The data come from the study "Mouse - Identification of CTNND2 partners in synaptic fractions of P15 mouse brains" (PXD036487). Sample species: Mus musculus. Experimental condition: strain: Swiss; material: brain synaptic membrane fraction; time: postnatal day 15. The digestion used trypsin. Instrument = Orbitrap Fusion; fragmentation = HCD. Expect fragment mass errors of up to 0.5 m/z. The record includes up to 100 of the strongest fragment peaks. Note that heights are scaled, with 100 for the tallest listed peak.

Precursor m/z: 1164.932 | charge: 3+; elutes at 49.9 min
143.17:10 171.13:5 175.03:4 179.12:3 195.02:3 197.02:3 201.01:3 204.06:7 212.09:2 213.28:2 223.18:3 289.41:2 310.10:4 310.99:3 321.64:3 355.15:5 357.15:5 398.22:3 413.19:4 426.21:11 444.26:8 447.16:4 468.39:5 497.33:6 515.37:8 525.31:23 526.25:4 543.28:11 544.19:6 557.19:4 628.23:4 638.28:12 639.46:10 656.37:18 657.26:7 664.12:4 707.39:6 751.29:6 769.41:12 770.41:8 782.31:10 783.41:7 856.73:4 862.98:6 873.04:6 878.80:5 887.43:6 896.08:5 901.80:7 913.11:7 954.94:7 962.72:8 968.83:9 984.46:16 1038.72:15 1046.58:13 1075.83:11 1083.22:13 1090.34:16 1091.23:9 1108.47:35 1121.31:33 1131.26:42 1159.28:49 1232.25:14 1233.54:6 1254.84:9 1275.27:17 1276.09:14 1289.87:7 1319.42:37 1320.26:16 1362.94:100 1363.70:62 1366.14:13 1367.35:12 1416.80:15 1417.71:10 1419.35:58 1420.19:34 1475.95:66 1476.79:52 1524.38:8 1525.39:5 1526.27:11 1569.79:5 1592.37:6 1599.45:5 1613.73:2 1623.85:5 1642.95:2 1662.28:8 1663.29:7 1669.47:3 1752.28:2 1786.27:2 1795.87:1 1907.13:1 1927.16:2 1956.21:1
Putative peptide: AVEGSVLISSSSDHSLTVWKELEQKPTHHYK
Confidence in the match: 99%
Other possibilities: none
Modified residues: none
Matched intensity: 52%
Bond coverage: 14 of 30
From protein: WD repeat-containing protein 81 (Wdr81, Q5ND34)
Measured neutral mass: 3491.774 Da
Order not shown by the fragments: A1-V2, E3-G4, S12-D13, H14-L16, T17-E23, Q24-K25, P26-H28, Y30-K31
Annotation:
a2	143.17
b2	171.13
y2	310.10
b4	357.15
b5-H2O	426.21
b5	444.26
y3	447.16
b6-H2O	525.31
b6-H2O iso1	526.25
b6	543.28
b7-H2O	638.28
b7	656.37
b7 iso1	657.26
b8	769.41
b8 iso1	770.41
y6	782.31
y15++	962.72
y25+++	984.46
y8	1038.72
y27+++	1046.58
y29+++	1108.47
y18++	1131.26
parent-H2O+++	1159.28
y20++	1232.25
y22++	1319.42
y23++	1362.94
y24++	1419.35
y25++	1475.95
b16	1569.79
b29++	1592.37
y29++	1662.28